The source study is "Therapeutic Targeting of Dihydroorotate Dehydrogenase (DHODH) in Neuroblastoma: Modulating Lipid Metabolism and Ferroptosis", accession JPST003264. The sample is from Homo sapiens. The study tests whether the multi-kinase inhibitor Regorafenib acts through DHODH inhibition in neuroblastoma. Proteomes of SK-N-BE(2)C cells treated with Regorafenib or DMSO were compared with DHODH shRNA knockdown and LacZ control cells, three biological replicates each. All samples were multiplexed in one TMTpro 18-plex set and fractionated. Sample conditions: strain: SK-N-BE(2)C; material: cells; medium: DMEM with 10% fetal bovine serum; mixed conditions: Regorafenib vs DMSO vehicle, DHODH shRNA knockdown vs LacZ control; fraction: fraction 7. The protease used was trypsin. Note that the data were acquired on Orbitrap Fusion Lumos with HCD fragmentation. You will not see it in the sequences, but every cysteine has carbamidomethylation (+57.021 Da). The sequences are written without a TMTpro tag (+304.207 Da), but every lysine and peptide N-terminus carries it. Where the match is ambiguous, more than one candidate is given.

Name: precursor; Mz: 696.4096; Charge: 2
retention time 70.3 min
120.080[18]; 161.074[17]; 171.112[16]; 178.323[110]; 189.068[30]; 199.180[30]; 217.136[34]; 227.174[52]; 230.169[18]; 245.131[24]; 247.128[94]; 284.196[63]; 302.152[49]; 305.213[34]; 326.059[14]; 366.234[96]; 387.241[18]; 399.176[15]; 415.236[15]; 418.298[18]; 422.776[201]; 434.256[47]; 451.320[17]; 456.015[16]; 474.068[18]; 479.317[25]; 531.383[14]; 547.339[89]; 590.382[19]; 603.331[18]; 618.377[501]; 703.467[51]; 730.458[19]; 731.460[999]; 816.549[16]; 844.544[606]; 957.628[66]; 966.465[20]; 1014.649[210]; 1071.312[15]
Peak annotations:
161.074 → internal-GM-CO
171.112 → internal-LG
189.068 → internal-GM
199.180 → internal-IL-CO
217.136 → internal-ML-CO
227.174 → internal-IL
245.131 → internal-ML
247.128 → y2
284.196 → internal-LLG
302.152 → internal-LGM
305.213 → tag ion
415.236 → internal-LLGM
434.256 → b1
547.339 → b2
590.382 → a3
618.377 → b3
703.467 → a4
731.460 → b4
816.549 → a5
844.544 → b5
957.628 → b6
1014.649 → b7
Peptide call: ELAILLGMLD
P(correct): 99%
Modifications: only the fixed ones; Precursor mass error: -1.4 ppm; Matched intensity: 82%; Protein: Peroxiredoxin-6 (PRDX6, P30041); Precursor neutral mass: 1390.805 Da; Specificity: one end was not made by the enzyme; Order taken from the database: L9-D10